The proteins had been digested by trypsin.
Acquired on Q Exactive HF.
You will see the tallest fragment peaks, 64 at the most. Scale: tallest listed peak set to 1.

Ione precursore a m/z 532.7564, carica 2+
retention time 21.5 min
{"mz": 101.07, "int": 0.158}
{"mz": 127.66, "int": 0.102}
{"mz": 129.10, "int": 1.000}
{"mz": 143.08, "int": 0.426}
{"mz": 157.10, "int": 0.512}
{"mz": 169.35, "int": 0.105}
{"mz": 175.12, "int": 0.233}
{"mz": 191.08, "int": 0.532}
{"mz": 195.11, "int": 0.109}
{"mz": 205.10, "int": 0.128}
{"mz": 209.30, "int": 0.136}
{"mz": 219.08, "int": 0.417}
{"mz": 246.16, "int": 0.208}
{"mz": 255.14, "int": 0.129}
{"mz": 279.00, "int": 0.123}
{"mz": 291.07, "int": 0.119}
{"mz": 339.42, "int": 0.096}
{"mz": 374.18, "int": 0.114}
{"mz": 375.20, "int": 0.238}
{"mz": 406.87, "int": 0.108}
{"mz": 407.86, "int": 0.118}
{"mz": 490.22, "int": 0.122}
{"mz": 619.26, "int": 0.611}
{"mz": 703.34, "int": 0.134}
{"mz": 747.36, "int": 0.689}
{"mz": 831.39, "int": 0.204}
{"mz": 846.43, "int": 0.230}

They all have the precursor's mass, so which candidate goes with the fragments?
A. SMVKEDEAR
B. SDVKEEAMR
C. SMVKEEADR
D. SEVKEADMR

The answer is A, SMVKEDEAR. Matched fragment ions of the b and y series: 9 for A, 1 for B, 7 for C and 1 for D.

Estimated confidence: 99%
Explained peaks: [(175.12, "y1+"), (191.08, "a2+"), (219.08, "b2+"), (246.16, "y2+"), (374.18, "y6++"), (375.20, "y3+"), (490.22, "y4+"), (619.26, "y5+"), (747.36, "y6+"), (846.43, "y7+")]